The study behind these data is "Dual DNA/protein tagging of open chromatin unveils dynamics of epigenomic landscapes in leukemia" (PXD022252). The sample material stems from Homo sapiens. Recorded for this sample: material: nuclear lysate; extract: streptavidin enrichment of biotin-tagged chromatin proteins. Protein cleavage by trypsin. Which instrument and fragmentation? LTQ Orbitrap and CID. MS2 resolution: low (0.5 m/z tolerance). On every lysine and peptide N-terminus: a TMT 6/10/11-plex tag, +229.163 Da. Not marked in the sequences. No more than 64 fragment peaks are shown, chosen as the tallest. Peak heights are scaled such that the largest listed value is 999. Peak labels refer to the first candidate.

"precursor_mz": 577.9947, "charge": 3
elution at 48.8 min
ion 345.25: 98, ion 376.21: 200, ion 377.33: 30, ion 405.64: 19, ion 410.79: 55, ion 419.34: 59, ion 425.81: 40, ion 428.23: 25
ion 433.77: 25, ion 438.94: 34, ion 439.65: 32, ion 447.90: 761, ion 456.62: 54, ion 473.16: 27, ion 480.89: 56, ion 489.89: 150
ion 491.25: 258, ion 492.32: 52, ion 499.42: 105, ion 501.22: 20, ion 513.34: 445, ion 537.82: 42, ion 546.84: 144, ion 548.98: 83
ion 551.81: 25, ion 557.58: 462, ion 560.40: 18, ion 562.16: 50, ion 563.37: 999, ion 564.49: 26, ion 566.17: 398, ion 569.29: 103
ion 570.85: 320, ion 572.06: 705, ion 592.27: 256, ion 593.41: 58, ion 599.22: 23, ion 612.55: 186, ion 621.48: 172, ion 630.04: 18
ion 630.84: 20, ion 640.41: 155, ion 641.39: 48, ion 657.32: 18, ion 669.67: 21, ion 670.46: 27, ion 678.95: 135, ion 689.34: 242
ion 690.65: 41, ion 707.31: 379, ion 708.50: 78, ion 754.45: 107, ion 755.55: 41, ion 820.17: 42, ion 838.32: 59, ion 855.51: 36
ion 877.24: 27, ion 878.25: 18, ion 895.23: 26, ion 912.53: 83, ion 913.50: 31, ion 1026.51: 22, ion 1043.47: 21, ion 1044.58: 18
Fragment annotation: y1 (376.21), y2 (491.25), y3 (592.27), y4 (689.34), y4^2 (345.25), y7^2 (489.89), y8^2 (546.84), b3 (569.29), b4 (640.41), b5 (754.45), b6 (855.51), b7 (912.53), b8 (1043.47), b9^2 (570.85), b10^2 (621.48), b11^2 (678.95), b7-H2O^2 (447.90), b8-NH3 (1026.51), b8-H2O^2 (513.34), precursor-H2O^3 (572.06), y1 iso1 (377.33), y2 iso1 (492.32), y3 iso1 (593.41), b4 iso1 (641.39), b5 iso1 (755.55), b7 iso1 (913.50)
ID: ILIANTGMD(-18.01)TDK (confidence 0.65)